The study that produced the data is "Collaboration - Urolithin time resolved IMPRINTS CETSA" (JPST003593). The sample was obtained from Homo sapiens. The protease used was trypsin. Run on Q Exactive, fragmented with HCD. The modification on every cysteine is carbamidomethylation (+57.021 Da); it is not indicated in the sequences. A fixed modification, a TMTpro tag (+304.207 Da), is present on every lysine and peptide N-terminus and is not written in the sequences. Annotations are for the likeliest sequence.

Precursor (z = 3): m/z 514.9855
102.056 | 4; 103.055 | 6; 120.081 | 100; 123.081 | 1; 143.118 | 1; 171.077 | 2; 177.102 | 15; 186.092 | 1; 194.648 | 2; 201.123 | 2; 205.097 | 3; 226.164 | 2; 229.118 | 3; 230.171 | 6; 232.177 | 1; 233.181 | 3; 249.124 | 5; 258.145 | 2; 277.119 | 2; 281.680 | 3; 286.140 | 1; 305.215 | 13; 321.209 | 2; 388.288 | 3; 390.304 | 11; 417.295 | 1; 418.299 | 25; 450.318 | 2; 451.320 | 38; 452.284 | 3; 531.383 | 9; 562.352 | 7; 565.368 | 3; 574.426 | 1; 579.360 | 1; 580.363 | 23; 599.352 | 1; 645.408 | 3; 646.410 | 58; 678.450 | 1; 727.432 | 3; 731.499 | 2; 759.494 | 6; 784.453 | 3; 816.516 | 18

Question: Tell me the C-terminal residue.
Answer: Residue: lysine (K).

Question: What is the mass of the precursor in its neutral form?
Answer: With 1.00728 as the proton mass, (m/z − 1.00728) × 3 = 1541.935 Da.

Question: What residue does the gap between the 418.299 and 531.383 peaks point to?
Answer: The residue matching the gap of 113.084 is leucine or isoleucine (L/I), residue mass 113.084.

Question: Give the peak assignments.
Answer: y1 at 451.32; y1++ at 226.16; y2 at 580.36; y3 at 727.43; y4 at 784.45; b1 at 418.30; b2 at 531.38; b3 at 646.41; b4 at 759.49; b5 at 816.52; y2-H2O at 562.35; y2-H2O++ at 281.68; a1 at 390.30; a4 at 731.50; int(GF-CO) at 177.10; int(LD-CO) at 201.12; int(GF) at 205.10; int(LD) at 229.12; int(FE-CO) at 249.12; int(FE) at 277.12; int(DLG) at 286.14; immonium E at 102.06; immonium F at 120.08; intact tag at 305.22

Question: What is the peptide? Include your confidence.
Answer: ILDLGFEK, 0.99